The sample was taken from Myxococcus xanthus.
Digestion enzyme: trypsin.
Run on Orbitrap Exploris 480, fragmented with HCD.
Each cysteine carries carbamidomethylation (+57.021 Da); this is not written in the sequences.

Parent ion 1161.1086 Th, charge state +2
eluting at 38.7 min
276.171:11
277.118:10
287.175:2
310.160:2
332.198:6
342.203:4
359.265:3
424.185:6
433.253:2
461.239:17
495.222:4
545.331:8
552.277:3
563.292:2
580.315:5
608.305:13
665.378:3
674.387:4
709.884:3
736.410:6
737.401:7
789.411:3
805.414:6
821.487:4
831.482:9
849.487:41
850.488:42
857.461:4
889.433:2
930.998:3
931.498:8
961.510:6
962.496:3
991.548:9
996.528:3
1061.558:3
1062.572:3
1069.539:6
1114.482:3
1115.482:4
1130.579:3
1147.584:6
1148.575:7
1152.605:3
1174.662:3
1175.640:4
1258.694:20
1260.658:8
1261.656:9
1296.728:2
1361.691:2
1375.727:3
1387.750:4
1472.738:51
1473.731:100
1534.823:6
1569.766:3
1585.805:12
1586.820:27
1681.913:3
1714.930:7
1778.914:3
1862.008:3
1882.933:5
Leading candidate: AIFEFKLPDLGEGVMEGELVK
Confidence: 0.99
Alternatives: -
Calculated mass: 2320.2025 Da
Error: +0.1 ppm
Backbone bonds with an ion: 11 of 20
Observed mass: 2320.203 Da
Annotated peaks:
359.265: y3
545.331: y5
805.414: y7
961.510: y9
1147.584: y11
1260.658: y12
1472.738: y14
1585.805: y15
857.461: y16^2
930.998: y17^2
332.198: b3
461.239: b4
608.305: b5
736.410: b6
849.487: b7
1061.558: b9
1174.662: b10
831.482: b7-H2O
580.315: a5
1152.605: p-NH3^2
342.203: internal ELV
424.185: internal FEF
850.488: b7 iso1
1261.656: y12 iso1